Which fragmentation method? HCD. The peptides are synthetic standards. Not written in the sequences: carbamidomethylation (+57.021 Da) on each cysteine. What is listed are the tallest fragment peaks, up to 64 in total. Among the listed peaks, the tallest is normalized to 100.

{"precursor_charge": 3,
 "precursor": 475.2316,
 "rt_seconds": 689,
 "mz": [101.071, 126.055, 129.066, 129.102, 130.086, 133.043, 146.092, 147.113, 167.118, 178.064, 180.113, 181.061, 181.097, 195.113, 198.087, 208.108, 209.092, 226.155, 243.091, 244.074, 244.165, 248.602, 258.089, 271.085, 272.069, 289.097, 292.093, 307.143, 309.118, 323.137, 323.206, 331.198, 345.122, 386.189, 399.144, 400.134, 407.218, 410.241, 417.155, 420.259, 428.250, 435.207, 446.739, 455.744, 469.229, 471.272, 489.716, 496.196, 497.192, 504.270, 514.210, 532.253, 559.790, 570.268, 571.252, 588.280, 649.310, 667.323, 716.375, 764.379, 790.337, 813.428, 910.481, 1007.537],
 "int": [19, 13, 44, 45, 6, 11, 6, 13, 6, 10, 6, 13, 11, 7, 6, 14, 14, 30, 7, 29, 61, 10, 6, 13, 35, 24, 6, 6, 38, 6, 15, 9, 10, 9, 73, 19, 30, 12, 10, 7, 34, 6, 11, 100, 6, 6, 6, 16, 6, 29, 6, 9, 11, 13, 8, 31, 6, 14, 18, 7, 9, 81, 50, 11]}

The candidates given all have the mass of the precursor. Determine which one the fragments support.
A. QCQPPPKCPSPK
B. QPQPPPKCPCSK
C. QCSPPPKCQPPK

A. The b and y ions that match come to 15 for A, 1 for B and 3 for C.

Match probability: 99%
Marked peaks: 455.74 = y8++ | 813.43 = y7+ | 399.14 = b3-H2O+ | 244.17 = y2+ | 910.48 = y8+ | 129.10 = y1-H2O+ | 272.07 = b2-NH3+ | 428.25 = y4+ | 588.28 = y5+ | 226.16 = y2-H2O+ | 407.22 = y7++ | 504.27 = y9++ | 289.10 = b2+ | 101.07 = a1+ | 716.38 = y6+ | 496.20 = b4-H2O+ | 323.21 = int PPK | 667.32 = int PPKCPS | 570.27 = y5-H2O+ | 147.11 = y1+ | 271.09 = b2-H2O+ | 410.24 = y4-H2O+ | 446.74 = y8-H2O++ | 133.04 = immonium C(cam) | 1007.54 = y9+ | 559.79 = y10-NH3++ | 345.12 = int CPS | 417.16 = b3+ | 331.20 = y3+ | 571.25 = y5-NH3+ | 420.26 = int PPPK | 195.11 = int PP | 258.09 = int CP | 167.12 = int PP-CO | 489.72 = b8-H2O++ | 130.09 = y1-NH3+ | 514.21 = b4+ | 469.23 = precursor-H2O+++